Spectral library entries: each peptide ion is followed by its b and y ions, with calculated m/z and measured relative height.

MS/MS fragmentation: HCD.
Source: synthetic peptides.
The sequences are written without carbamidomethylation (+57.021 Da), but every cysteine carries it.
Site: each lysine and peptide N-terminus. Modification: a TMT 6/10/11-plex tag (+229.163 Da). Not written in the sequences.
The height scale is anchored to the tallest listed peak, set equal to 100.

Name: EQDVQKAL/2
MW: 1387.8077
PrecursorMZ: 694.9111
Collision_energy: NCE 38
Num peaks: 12
359.213 43 b_1
487.271 20 b_2
560.397 26 y_3
593.845 51 b_6 2+
602.298 100 b_3
629.364 40 b_7 2+
688.456 20 y_4
701.367 28 b_4
787.524 47 y_5
829.425 21 b_5
902.551 12 y_6
1030.609 23 y_7

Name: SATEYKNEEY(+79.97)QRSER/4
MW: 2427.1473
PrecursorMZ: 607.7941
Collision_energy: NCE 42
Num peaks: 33
175.119 100 y_1
274.151 10 y_4 2+
304.162 14 y_2
317.202 20 b_1
338.180 12 y_5 2+
388.239 33 b_2
391.194 45 y_3
459.695 26 y_6 2+
489.287 34 b_3
524.216 18 y_7 2+
547.295 2 y_4
549.928 3 y_10 3+
569.829 52 b_6 2+
588.738 4 y_8 2+
604.282 14 y_11 3+
618.330 89 b_4
626.851 34 b_7 2+
645.759 8 y_9 2+
679.994 4 b_12 3+
680.979 5 y_13 3+
691.372 30 b_8 2+
704.658 8 y_14 3+
709.005 3 b_13 3+
752.019 27 b_14 3+
755.893 21 b_9 2+
781.393 15 b_5
824.388 3 y_10 2+
877.408 3 b_10 2+
918.383 5 y_6
941.437 3 b_11 2+
1019.488 6 b_12 2+
1047.426 4 y_7
1290.511 3 y_9

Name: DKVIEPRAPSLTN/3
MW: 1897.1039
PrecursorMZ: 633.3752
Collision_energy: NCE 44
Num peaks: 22
133.061 50 y_1
234.108 21 y_2
345.197 54 b_1
351.731 34 b_2 2+
401.265 47 b_3 2+
457.807 50 b_4 2+
522.329 100 b_5 2+
531.277 5 y_5
570.855 11 b_6 2+
602.314 4 y_6
648.906 5 b_7 2+
702.455 11 b_2
732.951 2 b_9 2+
776.467 4 b_10 2+
777.464 4 y_12 2+
801.523 11 b_3
855.468 27 y_8
914.608 9 b_4
1043.650 12 b_5
1097.595 2 y_10
1140.703 2 b_6
1196.663 2 y_11

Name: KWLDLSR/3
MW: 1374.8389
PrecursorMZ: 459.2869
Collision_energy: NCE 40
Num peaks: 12
175.119 63 y_1
262.151 8 y_2
294.218 16 b_1 2+
375.235 76 y_3
387.257 16 b_2 2+
443.799 10 b_3 2+
490.262 15 y_4
501.313 100 b_4 2+
557.855 7 b_5 2+
587.428 3 b_1
603.346 10 y_5
789.425 17 y_6

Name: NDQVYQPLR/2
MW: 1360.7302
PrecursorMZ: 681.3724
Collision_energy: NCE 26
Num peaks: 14
175.119 49 y_1
344.213 16 b_1
385.256 24 y_3
459.240 100 b_2
513.314 7 y_4
587.299 16 b_3
676.378 12 y_5
686.367 31 b_4
775.446 9 y_6
849.430 21 b_5
903.505 94 y_7
977.489 73 b_6
1018.532 18 y_8
1187.626 35 b_8